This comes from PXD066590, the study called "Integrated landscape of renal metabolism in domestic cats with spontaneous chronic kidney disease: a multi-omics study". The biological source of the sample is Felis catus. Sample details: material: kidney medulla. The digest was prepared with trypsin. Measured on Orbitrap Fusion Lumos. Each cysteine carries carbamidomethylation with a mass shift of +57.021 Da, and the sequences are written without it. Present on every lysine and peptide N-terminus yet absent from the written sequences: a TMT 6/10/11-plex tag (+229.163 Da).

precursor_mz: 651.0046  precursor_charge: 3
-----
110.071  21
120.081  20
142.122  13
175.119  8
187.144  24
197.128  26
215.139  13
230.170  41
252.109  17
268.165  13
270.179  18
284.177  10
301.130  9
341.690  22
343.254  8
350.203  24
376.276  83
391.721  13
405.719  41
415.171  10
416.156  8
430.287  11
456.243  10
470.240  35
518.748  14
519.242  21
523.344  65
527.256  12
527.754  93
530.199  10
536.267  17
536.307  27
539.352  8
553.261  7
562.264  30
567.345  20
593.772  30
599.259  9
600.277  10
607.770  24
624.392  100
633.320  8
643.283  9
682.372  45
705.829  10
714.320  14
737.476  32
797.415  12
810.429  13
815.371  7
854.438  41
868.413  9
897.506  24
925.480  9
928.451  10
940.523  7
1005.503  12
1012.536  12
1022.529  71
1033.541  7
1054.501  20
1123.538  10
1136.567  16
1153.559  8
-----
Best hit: ISHDQEDCLTFK [almost certain]
Precursor mass error: -0.1 ppm; Bonds covered: 11 of 11; Protein match: Complement C3 (C3, A0ABI8ASK7); Taxon: Felis catus; Measured neutral mass: 1949.992 Da; Order not fixed by the main ion series: none
Interpreted peaks: 110.071: immonium H; 120.081: immonium F; 187.144: int(LT-CO); 197.128: int(LT-H2O); 215.139: int(LT); 230.170: cleaved tag; 284.177: b3^2+; 341.690: b4^2+; 343.254: b1; 376.276: y1; 405.719: b5^2+; 430.287: b2; 470.240: b6^2+; 518.748: b7-H2O^2+; 519.242: b7-NH3^2+; 523.344: y2; 527.754: b7^2+; 539.352: a3; 567.345: b3; 599.259: b8-NH3^2+; 607.770: b8^2+; 624.392: y3; 682.372: b4; 705.829: b10-H2O^2+; 737.476: y4; 810.429: b5; 897.506: y5; 1012.536: y6; 1054.501: b7